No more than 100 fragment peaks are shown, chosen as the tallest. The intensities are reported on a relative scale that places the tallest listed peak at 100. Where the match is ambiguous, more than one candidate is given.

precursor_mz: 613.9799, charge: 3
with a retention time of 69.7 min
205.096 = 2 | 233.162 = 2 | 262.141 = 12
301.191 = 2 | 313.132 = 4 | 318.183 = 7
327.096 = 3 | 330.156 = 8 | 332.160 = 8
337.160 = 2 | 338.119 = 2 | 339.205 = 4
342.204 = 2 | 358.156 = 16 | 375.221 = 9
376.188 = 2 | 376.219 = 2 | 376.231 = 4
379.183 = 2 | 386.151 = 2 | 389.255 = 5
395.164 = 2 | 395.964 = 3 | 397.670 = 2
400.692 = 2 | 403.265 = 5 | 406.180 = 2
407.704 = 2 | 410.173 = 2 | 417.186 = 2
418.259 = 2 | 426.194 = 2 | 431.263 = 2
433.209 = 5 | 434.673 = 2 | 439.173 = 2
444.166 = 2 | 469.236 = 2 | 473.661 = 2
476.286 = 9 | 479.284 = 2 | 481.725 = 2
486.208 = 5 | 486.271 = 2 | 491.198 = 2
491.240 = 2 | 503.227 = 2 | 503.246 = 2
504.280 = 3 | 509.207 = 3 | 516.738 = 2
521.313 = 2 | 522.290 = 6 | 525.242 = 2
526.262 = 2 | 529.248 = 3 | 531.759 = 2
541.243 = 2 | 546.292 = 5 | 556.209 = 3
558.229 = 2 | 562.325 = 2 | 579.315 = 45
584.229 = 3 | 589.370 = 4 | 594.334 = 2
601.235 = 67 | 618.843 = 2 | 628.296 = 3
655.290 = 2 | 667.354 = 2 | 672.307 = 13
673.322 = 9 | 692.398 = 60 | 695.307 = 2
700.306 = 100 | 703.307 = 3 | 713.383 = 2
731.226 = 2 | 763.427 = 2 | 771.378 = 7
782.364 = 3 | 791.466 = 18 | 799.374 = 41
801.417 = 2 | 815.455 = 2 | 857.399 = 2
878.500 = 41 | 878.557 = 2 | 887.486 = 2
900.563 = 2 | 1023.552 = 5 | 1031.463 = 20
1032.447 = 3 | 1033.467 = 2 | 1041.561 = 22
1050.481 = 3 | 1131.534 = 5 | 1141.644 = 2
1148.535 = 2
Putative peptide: (cam)-HYAGDVVYSVIGFIDK, 60%; alternatively H(cam)YAGDVVYSVIGFIDK, 10%; alternatively anything else, 30%
Marked peaks for the first candidate: 262.14 -> y2 +DK, 375.22 -> y3 +I, 522.29 -> y4 +F, 579.32 -> y5 +G, 692.40 -> y6 +I, 791.47 -> y7 +V, 878.50 -> y8 +S, 1041.56 -> y9 +Y, 358.16 -> b2 +(cam)-HY, 486.21 -> b4 +AG, 601.24 -> b5 +D, 700.31 -> b6 +V, 799.37 -> b7 +V, 481.73 -> b8 2+ +Y, 525.24 -> b9 2+ +S, 1148.54 -> b10 +V, 504.28 -> y4-H2O, 1023.55 -> y9-H2O, 1031.46 -> b9-H2O, 330.16 -> a2, 672.31 -> a6, 771.38 -> a7, 205.10 -> internal GF, 318.18 -> internal IGF, 376.19 -> internal FID, 431.26 -> internal IGFI, 433.21 -> internal GFID

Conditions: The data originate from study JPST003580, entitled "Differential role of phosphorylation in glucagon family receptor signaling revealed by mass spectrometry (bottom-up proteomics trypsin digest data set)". Sample origin: Homo sapiens. Experimental condition: strain: FreeStyle 293-F; material: cells; treatment: vehicle (DMSO); time: 10 min. Protein cleavage by trypsin.